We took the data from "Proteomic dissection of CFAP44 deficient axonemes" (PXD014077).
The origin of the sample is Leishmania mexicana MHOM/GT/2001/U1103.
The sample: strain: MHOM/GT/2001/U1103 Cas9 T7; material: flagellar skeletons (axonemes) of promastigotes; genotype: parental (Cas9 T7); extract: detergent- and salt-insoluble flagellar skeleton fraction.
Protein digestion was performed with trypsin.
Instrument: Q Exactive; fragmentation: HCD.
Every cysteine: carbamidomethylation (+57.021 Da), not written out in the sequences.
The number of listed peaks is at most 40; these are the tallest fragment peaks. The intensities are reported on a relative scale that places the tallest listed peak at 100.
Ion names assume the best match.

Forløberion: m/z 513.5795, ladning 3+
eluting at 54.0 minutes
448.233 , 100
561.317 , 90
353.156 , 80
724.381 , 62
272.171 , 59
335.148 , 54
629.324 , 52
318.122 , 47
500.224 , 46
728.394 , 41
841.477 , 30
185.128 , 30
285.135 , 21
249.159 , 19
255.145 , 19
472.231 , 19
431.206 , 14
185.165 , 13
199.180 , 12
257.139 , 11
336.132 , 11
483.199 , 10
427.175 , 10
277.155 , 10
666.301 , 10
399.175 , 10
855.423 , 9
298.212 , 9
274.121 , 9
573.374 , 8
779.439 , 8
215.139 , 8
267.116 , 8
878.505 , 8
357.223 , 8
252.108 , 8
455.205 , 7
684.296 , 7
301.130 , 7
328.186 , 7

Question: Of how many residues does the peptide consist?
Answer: Length: 12 residues.

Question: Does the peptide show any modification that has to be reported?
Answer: No, none.

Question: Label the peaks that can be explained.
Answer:
335.148  y2 +CR
448.233  y3 +L
561.317  y4 +L
724.381  y5 +Y
855.423  y6 +M
353.156  b3 +TNH
500.224  b4 +F
318.122  y2-NH3
431.206  y3-NH3
336.132  b3-NH3
483.199  b4-NH3
666.301  b6-H2O
399.175  b7-H2O++
472.231  a4
249.159  internal YL-CO
252.108  internal NH
257.139  internal HF-CO
274.121  internal LC
277.155  internal YL
285.135  internal HF

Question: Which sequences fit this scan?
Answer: TNHFPSMYLLCR - secure

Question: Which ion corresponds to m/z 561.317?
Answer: The identity of the m/z 561.317 peak is y4: the last 4 residues (LLCR), charge 1+.

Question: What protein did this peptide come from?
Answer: Tubulin-tyrsoine ligase-like protein (LMXM_11_0400, E9ANI6), residues 286 to 297.

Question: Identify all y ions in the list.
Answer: y2, y3, y4, y5 and y6.